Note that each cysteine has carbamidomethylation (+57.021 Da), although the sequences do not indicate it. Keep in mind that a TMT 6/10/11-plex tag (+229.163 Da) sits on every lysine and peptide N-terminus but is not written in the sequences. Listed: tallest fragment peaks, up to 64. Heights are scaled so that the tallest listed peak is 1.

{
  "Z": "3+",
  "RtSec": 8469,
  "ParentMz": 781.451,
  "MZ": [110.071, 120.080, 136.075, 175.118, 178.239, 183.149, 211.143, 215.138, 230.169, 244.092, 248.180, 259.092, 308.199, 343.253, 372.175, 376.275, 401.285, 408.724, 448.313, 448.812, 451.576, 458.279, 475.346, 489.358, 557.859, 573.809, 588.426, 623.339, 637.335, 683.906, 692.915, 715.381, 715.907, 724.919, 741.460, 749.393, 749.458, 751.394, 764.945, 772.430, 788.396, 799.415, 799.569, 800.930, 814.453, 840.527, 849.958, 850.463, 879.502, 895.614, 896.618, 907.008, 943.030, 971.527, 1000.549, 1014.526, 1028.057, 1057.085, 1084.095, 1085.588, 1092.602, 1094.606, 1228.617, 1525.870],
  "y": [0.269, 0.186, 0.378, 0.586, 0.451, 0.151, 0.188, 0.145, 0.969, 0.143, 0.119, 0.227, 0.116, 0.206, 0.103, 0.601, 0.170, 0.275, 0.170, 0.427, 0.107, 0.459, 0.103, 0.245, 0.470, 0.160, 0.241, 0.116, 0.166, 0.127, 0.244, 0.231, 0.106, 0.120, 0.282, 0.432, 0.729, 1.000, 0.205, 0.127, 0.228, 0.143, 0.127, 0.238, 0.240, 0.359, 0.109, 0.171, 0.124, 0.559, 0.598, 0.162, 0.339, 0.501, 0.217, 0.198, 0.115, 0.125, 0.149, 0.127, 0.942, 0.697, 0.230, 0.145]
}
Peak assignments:
175.118: y1
230.169: whole tag
343.253: b1
401.285: y3
458.279: b2
557.859: y7²⁺
715.381: b4
764.945: y11²⁺
814.453: b5
850.463: b11²⁺
907.008: b12²⁺
943.030: y14²⁺
971.527: b13²⁺
1000.549: y15²⁺
1014.526: b7
1228.617: b9
Top hit: LDQEVAEVDKNIELLR
ID confidence: secure, 99%
Matched intensity: 29% | Bond coverage: 10 of 15 | Protein's organism: Felis catus | Measured neutral mass: 2341.331 Da | Stretches of unproven order: Q3-E4, A6-E7, V8-D9, K10-N11

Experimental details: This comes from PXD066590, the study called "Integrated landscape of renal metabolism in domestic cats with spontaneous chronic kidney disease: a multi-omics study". Sample origin: Felis catus. Recorded for this sample: material: kidney cortex. Digestion enzyme: trypsin. Mass spectrometer: Orbitrap Fusion Lumos.